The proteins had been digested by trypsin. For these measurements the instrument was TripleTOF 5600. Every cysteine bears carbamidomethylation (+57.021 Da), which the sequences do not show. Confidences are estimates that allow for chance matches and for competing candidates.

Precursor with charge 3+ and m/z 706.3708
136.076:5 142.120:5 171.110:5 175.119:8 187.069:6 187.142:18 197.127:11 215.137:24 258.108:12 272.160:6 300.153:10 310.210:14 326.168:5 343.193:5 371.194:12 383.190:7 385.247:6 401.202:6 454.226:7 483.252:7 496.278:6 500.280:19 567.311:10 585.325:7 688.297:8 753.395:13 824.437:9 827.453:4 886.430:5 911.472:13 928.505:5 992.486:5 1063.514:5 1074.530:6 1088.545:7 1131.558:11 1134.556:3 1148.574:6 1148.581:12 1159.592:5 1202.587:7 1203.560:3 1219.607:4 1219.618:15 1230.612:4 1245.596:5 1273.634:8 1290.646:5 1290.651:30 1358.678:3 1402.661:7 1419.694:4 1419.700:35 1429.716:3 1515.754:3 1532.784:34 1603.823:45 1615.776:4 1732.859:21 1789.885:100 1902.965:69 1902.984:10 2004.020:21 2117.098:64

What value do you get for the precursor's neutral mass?
2116.091 Da, calculated as (m/z − 1.00728) × 3.

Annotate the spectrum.
175.12 -> y1 +R, 500.28 -> y4 +PVE, 928.51 -> y9, 1148.58 -> y11 +GY, 1219.62 -> y12 +A, 1290.65 -> y13 +A, 1419.70 -> y14 +E, 1532.78 -> y15 +L, 1603.82 -> y16 +A, 1732.86 -> y17 +E, 1789.89 -> y18 +G, 1902.97 -> y19 +I, 2004.02 -> y20 +T, 215.14 -> b2 +IT, 385.25 -> b4 +IG, 585.33 -> b6 +EA, 827.45 -> b8 +LE, 483.25 -> y4-NH3, 753.40 -> y7-NH3, 824.44 -> y8-NH3, 911.47 -> y9-NH3, 1074.53 -> y10-NH3, 1131.56 -> y11-NH3, 1202.59 -> y12-NH3, 1273.63 -> y13-NH3, 1402.66 -> y14-NH3, 1515.75 -> y15-NH3, 886.43 -> y18-H2O++, 197.13 -> b2-H2O, 310.21 -> b3-H2O, 496.28 -> b5-H2O, 567.31 -> b6-H2O, 187.14 -> a2, 2117.10 -> precursor, 187.07 -> internal GE, 258.11 -> internal GEA, 272.16 -> internal TIG, 300.15 -> internal IGE, 371.19 -> internal IGEA, 401.20 -> internal TIGE, 136.08 -> Y immonium

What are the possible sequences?
ITIGEALEAAGYSAGGRPVER
Match confidence: 99%

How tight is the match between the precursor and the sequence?
The m/z calculates to 706.3710, so the error is -0.3 ppm.

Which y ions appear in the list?
y1, y4, y9, y11, y12, y13, y14, y15, y16, y17, y18, y19 and y20.

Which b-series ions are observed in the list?
b2, b4, b6 and b8.

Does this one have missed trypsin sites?
None present.